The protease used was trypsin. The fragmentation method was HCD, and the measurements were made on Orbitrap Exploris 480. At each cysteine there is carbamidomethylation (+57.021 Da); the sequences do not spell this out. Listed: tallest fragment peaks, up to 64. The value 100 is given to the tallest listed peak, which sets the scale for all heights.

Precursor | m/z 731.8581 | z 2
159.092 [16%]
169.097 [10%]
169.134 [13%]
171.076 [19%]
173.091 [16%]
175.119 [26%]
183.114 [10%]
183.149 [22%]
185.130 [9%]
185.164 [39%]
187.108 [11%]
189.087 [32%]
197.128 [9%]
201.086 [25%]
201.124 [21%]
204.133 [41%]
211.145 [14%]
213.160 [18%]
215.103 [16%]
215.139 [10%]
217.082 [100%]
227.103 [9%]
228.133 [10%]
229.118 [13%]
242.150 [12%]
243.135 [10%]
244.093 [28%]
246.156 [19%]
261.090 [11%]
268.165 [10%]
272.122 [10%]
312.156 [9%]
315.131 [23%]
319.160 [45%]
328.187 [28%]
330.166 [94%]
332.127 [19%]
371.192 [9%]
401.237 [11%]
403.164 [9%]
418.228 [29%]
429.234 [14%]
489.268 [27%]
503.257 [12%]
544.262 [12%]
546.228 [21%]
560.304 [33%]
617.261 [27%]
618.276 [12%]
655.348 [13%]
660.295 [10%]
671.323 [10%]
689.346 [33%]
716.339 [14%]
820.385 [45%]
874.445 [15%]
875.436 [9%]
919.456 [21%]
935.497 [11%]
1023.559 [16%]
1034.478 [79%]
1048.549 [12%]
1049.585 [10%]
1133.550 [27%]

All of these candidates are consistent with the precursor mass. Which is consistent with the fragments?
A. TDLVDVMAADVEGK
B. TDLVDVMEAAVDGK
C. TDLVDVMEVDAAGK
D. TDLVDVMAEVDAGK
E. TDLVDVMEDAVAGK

B fits best. Count the b and y ions that match: 10 for A, 14 for B, 11 for C, 11 for D and 11 for E.

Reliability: 0.99
Labelled peaks: 173.091 internal EA-CO, 185.164 internal LV-CO, 187.108 y2-NH3, 189.087 a2, 201.086 internal EA, 201.124 internal DL-CO, 204.133 y2, 213.160 internal LV, 215.103 internal VD, 217.082 b2, 229.118 internal DL, 242.150 internal AAV, 261.090 internal ME, 272.122 internal EAA, 312.156 b3-H2O, 319.160 y3, 328.187 internal DLV, 330.166 b3, 332.127 internal MEA, 371.192 internal EAAV, 401.237 a4, 403.164 internal MEAA, 418.228 y4, 429.234 b4, 489.268 y5, 544.262 b5, 560.304 y6, 689.346 y7, 820.385 y8, 919.456 y9, 1034.478 y10, 1133.550 y11